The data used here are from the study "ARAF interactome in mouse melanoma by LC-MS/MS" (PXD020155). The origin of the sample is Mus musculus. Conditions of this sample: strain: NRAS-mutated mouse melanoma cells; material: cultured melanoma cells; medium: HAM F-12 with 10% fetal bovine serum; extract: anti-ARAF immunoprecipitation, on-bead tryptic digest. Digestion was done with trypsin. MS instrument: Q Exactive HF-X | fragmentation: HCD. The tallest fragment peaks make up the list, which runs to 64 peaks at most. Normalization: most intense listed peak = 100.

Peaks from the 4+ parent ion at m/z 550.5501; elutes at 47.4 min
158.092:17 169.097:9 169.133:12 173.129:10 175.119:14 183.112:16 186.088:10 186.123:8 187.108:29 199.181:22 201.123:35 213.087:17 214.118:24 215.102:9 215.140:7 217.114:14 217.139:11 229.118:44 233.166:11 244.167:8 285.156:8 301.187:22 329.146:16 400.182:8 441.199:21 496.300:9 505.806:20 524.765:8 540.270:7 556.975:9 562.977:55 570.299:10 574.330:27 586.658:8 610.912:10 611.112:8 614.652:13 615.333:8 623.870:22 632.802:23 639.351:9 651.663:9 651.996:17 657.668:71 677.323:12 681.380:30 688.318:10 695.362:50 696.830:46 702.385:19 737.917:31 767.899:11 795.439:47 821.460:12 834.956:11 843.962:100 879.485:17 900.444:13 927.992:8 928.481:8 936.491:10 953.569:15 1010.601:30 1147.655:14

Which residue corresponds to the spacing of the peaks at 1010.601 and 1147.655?
The two peaks differ by 137.054; this matches histidine (H), residue mass 137.059.

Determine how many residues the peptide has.
Number of residues: 21.

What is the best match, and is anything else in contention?
1. LDVNAPDIDVHGPEGKLKGPK, 99%

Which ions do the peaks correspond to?
internal NA-CO 158.092, internal AP 169.097, internal NA 186.088, internal GK 186.123, internal DV-CO 187.108, a2 201.123, internal PD 213.087, internal VN 214.118, internal DV 215.102, b2 229.118, y2 244.167, internal VNA 285.156, y3 301.187, internal DVN 329.146, internal DVNA 400.182, internal PDID 441.199, y10++ 505.806, internal PDIDV 540.270, y16+++ 562.977, y11++ 574.330, y17+++ 586.658, y12++ 623.870, internal PDIDVH 677.323, y13++ 681.380, y14++ 737.917, y15++ 795.439, y16-H2O++ 834.956, y16++ 843.962, y17++ 879.485, y18-NH3++ 927.992, y18++ 936.491, y9 953.569, y10 1010.601, y11 1147.655